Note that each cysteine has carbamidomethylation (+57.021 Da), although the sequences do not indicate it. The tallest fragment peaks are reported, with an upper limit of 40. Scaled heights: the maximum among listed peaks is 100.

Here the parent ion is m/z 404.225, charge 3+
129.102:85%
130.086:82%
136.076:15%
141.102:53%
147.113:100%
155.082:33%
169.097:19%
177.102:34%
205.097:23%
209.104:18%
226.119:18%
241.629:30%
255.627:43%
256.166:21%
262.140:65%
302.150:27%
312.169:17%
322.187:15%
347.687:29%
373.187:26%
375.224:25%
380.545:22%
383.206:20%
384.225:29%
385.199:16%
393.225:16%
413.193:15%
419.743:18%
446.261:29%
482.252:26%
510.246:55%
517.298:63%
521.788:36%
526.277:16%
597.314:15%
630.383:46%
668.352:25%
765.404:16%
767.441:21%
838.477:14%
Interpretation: APGFAHLAALDK
Confidence in the match: near certain
Could also be: none
Mods: none | Bond coverage: 11 of 11 | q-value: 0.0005 | Order not shown by the fragments: none
Labelled peaks: 147.11 -> y1, 129.10 -> y1-H2O, 130.09 -> y1-NH3, 262.14 -> y2, 517.30 -> y5, 510.25 -> int(PGFAH), 141.10 -> a2, 630.38 -> y6, 521.79 -> y10++, 177.10 -> int(GF-CO), 155.08 -> int(PG), 347.69 -> b7++, 384.23 -> y7++, 446.26 -> y4, 302.15 -> int(PGF), 373.19 -> b4, 375.22 -> y3, 205.10 -> int(GF), 380.55 -> y11+++, 767.44 -> y7, 256.17 -> int(LAA), 383.21 -> b8++, 169.10 -> b2, 209.10 -> int(AH), 419.74 -> y8++, 226.12 -> b3, 765.40 -> b8, 393.23 -> int(AHLA), 322.19 -> int(AHL), 413.19 -> int(GFAH), 838.48 -> y8

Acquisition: The digest was prepared with trypsin. Acquisition details: instrument Orbitrap Exploris 480, fragmentation HCD.